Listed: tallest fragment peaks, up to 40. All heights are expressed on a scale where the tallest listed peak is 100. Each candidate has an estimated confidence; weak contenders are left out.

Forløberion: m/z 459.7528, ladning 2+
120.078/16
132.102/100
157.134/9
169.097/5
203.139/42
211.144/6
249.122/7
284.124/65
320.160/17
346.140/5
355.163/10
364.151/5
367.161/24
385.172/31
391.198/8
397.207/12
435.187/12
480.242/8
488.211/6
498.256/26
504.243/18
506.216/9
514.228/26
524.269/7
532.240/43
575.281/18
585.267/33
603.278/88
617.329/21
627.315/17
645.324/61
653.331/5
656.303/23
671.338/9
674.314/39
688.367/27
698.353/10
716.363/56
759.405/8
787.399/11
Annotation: 132.102 (y1 +L); 203.139 (y2 +A); 211.144 (b2 +IP); 397.207 (b4 +AD); 498.256 (b5 +T); 645.324 (b6 +F); 716.363 (b7 +A); 787.399 (b8 +A); 480.242 (b5-H2O); 627.315 (b6-H2O); 698.353 (b7-H2O); 617.329 (a6); 688.367 (a7); 759.405 (a8); 284.124 (int PAD); 320.160 (int TFA); 346.140 (int DTF-H2O); 364.151 (int DTF); 385.172 (int PADT); 391.198 (int TFAA); 435.187 (int ADTF); 532.240 (int PADTF); 603.278 (int PADTFA)
Best match: IPADTFAAL
How sure: very high, 99%
Mods: none
Matched intensity: 72%
Backbone bonds with an ion: 6 of 8
Neutral mass: 917.491 Da

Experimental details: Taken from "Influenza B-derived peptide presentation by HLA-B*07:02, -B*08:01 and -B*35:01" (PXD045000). Material from Homo sapiens was analysed. Peptides analyzed as is, no protease digest. MS/MS acquired on Q Exactive.